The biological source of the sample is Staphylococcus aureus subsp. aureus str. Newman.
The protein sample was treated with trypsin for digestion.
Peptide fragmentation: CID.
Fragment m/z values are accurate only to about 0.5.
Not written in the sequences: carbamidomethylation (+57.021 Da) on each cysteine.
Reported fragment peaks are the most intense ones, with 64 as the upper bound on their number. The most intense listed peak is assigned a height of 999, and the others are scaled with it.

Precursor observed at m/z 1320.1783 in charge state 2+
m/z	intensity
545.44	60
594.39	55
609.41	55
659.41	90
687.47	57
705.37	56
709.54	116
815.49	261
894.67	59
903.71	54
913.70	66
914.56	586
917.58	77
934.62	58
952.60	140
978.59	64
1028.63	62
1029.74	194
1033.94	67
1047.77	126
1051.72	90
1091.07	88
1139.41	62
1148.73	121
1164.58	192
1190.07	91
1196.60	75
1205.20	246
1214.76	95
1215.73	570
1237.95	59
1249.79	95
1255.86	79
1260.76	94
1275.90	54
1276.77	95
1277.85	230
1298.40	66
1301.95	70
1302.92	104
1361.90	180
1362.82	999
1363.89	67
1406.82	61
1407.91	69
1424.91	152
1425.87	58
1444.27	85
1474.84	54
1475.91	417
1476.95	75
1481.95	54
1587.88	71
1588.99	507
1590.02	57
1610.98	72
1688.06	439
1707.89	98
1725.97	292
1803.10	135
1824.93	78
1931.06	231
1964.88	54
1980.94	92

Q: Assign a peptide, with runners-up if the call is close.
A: TELK[+8.0142]NDQDVLIFGEDVGVNGGVFR[+10.0083]
Confidence: 99%

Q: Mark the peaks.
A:
545.44 y5
659.41 y6 +N
815.49 y8 +GV
914.56 y9 +V
1029.74 y10 +D
1215.73 y12 +GE
1362.82 y13 +F
1475.91 y14 +I
1588.99 y15 +L
1688.06 y16 +V
1803.10 y17 +D
1931.06 y18 +Q
1148.73 y21 2+ +K[+8.0142]ND
1205.20 y22 2+ +L
594.39 b5
709.54 b6 +D
952.60 b8 +QD
1051.72 b9 +V
1164.58 b10 +L
1277.85 b11 +I
1424.91 b12 +F
1481.95 b13 +G
1610.98 b14 +E
1725.97 b15 +D
1824.93 b16 +V
934.62 b8-H2O
1260.76 b11-NH3
1406.82 b12-H2O
1407.91 b12-NH3
1707.89 b15-H2O
1249.79 a11
1363.89 y13 M+1
1425.87 b12 M+1
1476.95 y14 M+1
1590.02 y15 M+1

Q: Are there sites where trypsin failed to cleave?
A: None present.